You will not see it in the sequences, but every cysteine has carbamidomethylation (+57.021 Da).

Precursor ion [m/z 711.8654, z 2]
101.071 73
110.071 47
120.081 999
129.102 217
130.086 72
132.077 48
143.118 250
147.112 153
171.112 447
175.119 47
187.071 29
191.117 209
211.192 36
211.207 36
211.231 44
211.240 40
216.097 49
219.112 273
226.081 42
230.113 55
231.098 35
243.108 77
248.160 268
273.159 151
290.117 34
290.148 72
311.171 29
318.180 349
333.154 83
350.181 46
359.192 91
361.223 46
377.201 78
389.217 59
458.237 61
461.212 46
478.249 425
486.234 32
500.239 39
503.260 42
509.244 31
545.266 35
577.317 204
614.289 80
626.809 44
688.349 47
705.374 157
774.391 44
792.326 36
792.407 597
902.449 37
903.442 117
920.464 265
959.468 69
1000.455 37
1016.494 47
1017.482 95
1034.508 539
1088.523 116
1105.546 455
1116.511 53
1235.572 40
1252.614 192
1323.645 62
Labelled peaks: no ion series assigned
Matches: unknown
Neutral mass: 1421.716 Da

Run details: Species: Actinia fragacea. Protein cleavage by trypsin. Data were collected on Q Exactive HF.